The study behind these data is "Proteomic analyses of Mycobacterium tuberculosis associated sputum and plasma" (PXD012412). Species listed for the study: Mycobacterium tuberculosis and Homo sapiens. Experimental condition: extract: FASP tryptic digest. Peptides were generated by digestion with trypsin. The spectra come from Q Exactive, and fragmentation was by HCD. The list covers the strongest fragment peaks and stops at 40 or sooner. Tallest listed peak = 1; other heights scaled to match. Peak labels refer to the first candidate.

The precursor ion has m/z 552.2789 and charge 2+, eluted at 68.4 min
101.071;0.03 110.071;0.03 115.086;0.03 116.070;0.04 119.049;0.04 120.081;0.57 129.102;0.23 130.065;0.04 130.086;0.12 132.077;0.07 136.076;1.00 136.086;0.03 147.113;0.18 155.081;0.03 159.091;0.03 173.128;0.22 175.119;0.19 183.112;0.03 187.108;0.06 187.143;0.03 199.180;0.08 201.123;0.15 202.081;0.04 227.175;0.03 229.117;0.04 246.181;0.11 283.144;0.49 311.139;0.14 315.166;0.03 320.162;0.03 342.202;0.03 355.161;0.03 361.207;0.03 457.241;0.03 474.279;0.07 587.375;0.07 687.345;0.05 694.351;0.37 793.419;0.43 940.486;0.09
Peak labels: 175.119 is y1; 694.351 is y6; 793.419 is y7; 940.486 is y8; 311.139 is b2; 457.241 is y4-17; 283.144 is a2; 320.162 is internal-VGY; 120.081 is immonium F; 136.076 is immonium Y
First choice: YFVGYLGER
ID confidence: 99%
Alternatives: n/a
Elemental formula: C53H74N12O14; Mass error: -1.4 ppm; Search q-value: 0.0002; Protein: Arachidonate 5-lipoxygenase-activating protein (ALOX5AP, P20292); Position in protein: 97-105; Protein's organism: Homo sapiens; Observed mass: 1102.543 Da; Order not fixed by the main ion series: G4-E8